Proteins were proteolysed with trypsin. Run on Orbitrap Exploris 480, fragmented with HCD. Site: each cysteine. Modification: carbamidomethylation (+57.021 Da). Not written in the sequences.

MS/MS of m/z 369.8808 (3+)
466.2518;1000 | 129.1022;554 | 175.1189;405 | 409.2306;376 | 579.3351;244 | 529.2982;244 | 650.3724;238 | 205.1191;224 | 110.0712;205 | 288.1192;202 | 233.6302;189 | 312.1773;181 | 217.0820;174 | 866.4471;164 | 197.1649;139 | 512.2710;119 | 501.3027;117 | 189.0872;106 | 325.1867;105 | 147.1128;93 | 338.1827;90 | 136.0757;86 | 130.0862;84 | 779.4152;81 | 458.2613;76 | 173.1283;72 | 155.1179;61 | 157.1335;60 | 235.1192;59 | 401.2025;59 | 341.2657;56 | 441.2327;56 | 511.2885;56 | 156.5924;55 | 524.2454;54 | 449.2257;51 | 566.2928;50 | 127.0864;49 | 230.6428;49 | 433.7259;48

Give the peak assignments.
175.1189: y1
312.1773: y2
156.5924: y2++
409.2306: y3
205.1191: y3++
466.2518: y4
233.6302: y4++
579.3351: y5
650.3724: y6
779.4152: y7
866.4471: y8
433.7259: y8++
458.2613: b4
529.2982: b5
449.2257: y4-NH3
441.2327: b4-NH3
511.2885: b5-H2O
512.2710: b5-NH3
501.3027: a5
189.0872: internal SE-CO
217.0820: internal SE
235.1192: internal PH
288.1192: internal SEA
401.2025: internal ISEA
110.0712: Imm-H

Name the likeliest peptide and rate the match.
KISEALGPHR
Confidence in the match: 99%

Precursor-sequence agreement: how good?
Computed m/z 369.8805, giving +0.8 ppm error.

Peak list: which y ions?
y1, y2, y3, y4, y5, y6, y7 and y8.

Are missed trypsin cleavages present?
The missed-cleavage count is 1, with no cut after K1.